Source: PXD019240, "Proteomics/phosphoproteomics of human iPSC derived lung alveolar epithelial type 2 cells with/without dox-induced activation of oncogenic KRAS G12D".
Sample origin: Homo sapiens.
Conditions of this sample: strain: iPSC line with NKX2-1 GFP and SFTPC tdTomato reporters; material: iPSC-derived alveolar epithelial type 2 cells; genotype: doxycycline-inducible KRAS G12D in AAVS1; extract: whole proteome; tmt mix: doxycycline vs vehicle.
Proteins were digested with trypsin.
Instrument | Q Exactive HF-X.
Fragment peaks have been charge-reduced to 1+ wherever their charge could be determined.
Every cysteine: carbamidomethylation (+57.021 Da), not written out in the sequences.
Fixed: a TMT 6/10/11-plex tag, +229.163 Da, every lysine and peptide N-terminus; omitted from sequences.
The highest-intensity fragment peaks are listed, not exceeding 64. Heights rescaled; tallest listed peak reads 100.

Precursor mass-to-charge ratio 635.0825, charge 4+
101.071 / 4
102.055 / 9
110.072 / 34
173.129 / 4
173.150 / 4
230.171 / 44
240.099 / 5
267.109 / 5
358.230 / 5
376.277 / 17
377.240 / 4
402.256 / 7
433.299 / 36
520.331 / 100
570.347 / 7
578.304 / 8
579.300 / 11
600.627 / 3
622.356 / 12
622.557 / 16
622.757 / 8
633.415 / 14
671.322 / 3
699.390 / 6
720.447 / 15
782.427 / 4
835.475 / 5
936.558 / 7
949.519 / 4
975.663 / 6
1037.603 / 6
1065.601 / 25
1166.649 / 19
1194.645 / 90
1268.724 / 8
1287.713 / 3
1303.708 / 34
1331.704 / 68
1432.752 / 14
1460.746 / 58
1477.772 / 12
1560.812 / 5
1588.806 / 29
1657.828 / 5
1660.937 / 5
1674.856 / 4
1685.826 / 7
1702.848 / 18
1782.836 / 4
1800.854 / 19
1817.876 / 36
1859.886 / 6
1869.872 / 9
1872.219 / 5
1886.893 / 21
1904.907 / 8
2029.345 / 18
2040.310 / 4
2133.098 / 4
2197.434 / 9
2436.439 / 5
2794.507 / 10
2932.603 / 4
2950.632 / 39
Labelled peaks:
mz,ion
376.277,y1
433.299,y2
520.331,y3
633.415,y4
720.447,y5
835.475,y6
949.519,y7
377.240,b1
579.300,b3
936.558,b4
1065.601,b5
1194.645,b6
1331.704,b7
1460.746,b8
1588.806,b9
1702.848,b10
1817.876,b11
1904.907,b12
1685.826,b10-NH3
1800.854,b11-NH3
1886.893,b12-H2O
1037.603,a5
1166.649,a6
1303.708,a7
1432.752,a8
1560.812,a9
1674.856,a10
267.109,int. EH
101.071,imm Q
102.055,imm E
110.072,imm H
230.171,intact tag
Peptide: FSDKEEHEQNDSISGK
Estimated confidence: almost certain, 99%
Modified residues: only the fixed ones
Precursor mass error: -0.2 ppm
Matched intensity: 75%
Taxon: Homo sapiens
Neutral mass: 2536.301 Da
Order not fixed by the main ion series: S2-D3